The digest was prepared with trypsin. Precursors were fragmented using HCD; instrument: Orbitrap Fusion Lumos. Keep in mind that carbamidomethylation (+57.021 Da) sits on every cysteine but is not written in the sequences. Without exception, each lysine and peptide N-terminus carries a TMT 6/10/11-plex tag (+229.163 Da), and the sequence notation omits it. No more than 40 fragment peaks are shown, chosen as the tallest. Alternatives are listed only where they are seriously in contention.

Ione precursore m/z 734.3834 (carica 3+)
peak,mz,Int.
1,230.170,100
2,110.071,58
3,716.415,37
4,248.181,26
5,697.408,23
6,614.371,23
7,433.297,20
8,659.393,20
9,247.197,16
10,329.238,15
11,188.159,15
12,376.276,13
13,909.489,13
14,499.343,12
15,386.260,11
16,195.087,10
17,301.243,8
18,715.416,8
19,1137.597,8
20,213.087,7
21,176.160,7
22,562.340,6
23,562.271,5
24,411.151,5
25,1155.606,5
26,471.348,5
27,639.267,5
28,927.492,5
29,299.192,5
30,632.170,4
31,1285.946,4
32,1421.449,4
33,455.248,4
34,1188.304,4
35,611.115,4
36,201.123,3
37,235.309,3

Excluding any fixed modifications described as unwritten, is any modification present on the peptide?
Yes, the following: phosphorylation on T5.

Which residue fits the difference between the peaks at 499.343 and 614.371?
It works out to 115.028, which fits aspartate (D) (residue mass 115.027).

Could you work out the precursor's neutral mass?
2200.128 Da, which is the difference m/z − 1.00728 multiplied by 3.

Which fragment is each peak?
* 376.276 = y1 +K
* 433.297 = y2 +G
* 562.340 = y3 +E
* 659.393 = y4 +P
* 716.415 = y5 +G
* 329.238 = b1 +V
* 386.260 = b2 +G
* 499.343 = b3 +I
* 614.371 = b4 +D
* 697.408 = b5-H3PO4
* 909.489 = b7-H3PO4
* 1137.597 = b9-H3PO4
* 301.243 = a1
* 471.348 = a3
* 195.087 = HG internal
* 213.087 = PD internal
* 110.071 = imm(H)
* 230.170 = cleaved tag

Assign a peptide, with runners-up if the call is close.
VGIDT[Phospho]PDIDIHGPEGK, probability 0.99